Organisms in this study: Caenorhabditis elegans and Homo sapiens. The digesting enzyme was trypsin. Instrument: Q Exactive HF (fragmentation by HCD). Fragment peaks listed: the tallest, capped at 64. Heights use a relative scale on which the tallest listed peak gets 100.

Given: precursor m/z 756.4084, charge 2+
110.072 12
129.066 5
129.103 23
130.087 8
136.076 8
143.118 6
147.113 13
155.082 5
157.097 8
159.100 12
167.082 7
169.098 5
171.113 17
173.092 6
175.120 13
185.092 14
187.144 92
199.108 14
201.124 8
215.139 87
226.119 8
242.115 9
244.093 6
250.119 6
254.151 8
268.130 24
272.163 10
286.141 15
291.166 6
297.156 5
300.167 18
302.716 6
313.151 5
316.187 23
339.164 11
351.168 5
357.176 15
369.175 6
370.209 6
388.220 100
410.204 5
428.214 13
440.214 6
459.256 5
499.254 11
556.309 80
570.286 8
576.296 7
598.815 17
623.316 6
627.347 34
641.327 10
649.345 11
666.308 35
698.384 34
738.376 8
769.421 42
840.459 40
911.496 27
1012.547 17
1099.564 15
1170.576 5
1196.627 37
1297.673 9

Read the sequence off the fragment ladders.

The precursor sits at m/z 756.4084 with charge 2+, so the neutral mass is 1510.802 Da.

Start at 19.018 (water plus a proton) and follow the y series from the C-terminus:
y1 147.113: +128.095 = K
y3 291.166: +144.053 = maybe G + S; order not shown
y4 388.220: +97.054 = P
y5 459.256: +71.036 = A
y6 556.309: +97.053 = P
y7 627.347: +71.038 = A
y8 698.384: +71.037 = A
y9 769.421: +71.037 = A
y10 840.459: +71.038 = A
y11 911.496: +71.037 = A
y12 1012.547: +101.051 = T
y14 1196.627: +184.080 = maybe P + S; order not shown
y15 1297.673: +101.046 = T
Last y ion to whole peptide (MH+): 214.14 = maybe L/I + T; order not shown

b fragments, read from the N-terminus, starting with one proton (1.007):
b2 215.139: +214.132 = maybe L/I + T; order not shown
b3 316.187: +101.048 = T

Putting the steps together: <214.132>T<184.080>TAAAAAPAP<144.053>K. This is not a full sequence.

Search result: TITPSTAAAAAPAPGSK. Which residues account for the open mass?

The gap of 214.132 is TI, calculated 214.132.
The gap of 184.080 is PS, calculated 184.085.
The gap of 144.053 is GS, calculated 144.053.
Its calculated mass is 1510.799 Da, and the precursor gives 1510.802.

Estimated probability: 99%
What each peak is: y_4 (388.220), a_2 (187.144), b_2 (215.139), y_6 (556.309), y_9 (769.421), y_10 (840.459), y_14 (1196.627), y_8 (698.384), y_7 (627.347), y_11 (911.496), int(TPS-H2O) (268.130), y_1-H2O (129.103), b_3 (316.187), y_14^2 (598.815), int(TP-CO) (171.113), y_12 (1012.547), int(PSTA) (357.176), int(TPS) (286.141), int(TP) (199.108), int(PS) (185.092), y_1 (147.113), int(PSTAA) (428.214), y_15^2 (649.345), int(PSTAAA) (499.254), y_15 (1297.673), int(PGS) (242.115), int(APG) (226.119), int(PS-CO) (157.097), y_1-NH3 (130.087), int(PS-H2O) (167.082), int(TA) (173.092), y_3 (291.166), y_4-H2O (370.209), y_5 (459.256), int(PAPGS) (410.204), int(APGS) (313.151), int(PG) (155.082), int(AP) (169.098)